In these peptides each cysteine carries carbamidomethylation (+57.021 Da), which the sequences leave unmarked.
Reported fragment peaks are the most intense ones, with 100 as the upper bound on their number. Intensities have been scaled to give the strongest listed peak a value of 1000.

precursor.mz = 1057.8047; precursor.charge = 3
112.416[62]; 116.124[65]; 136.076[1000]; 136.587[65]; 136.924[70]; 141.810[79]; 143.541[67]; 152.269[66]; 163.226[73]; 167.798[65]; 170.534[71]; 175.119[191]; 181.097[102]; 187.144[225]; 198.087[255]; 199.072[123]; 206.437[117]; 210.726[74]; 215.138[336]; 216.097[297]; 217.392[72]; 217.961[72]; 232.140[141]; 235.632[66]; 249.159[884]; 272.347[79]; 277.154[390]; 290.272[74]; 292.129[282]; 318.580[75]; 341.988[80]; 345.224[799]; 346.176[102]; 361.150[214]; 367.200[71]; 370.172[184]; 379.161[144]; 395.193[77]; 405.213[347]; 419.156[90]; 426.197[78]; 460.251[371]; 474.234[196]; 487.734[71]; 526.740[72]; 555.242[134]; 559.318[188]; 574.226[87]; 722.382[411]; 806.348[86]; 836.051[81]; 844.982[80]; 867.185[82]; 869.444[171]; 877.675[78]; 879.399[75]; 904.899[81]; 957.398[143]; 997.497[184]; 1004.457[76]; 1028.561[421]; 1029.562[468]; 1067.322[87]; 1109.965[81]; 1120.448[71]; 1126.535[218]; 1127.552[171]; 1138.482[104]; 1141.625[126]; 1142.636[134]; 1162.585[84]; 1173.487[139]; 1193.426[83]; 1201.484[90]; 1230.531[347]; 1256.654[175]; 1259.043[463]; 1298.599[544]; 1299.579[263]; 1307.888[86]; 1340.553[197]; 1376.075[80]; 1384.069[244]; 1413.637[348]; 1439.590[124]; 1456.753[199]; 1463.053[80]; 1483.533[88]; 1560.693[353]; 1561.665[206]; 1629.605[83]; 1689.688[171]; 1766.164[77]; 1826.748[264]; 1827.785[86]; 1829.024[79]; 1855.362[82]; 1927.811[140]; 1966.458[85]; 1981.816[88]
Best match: LYQSYGPSGQYTHEFDGDEQFYVDLGR - 99%
Modified residues: none
Calculated mass: 3170.3894 Da
Cleavages seen: 19 of 26
Source protein: HLA class II histocompatibility antigen, DQ alpha 1 chain (HLA-DQA1, P01909)
Observed mass: 3170.392 Da
Marked peaks: 136.076 is Y immonium | 249.159 is a2 | 345.224 is y3 | 1298.599 is y11 | 1259.043 is y22++ | 722.382 is y6 | 277.154 is b2 | 460.251 is y4 | 1560.693 is y13 | 1413.637 is y12 | 1230.531 is y21++ | 405.213 is b3 | 216.097 is QS internal | 292.129 is YQ internal | 198.087 is QS-H2O internal | 1126.535 is y9 | 361.150 is YQS-H2O internal | 474.234 is b4-H2O | 175.119 is y1 | 559.318 is y5 | 997.497 is y8 | 370.172 is PSGQ internal | 869.444 is y7 | 379.161 is YQS internal | 957.398 is b17-NH3++ | 232.140 is y2 | 1927.811 is y16 | 1173.487 is y20-NH3++ | 1439.590 is y25-NH3++ | 1138.482 is y19++ | 806.348 is b14++ | 1109.965 is y18++ | 904.899 is y15-H2O++ | 879.399 is b8-NH3

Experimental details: organism=Homo sapiens. Recorded for this sample: clinical group: histologically normal; time: adult; material: B cells; extract: basic reversed-phase peptide fractionation; method: basic reversed-phase fractionation, LTQ Orbitrap Elite; fraction: 10. Fragmentation = HCD.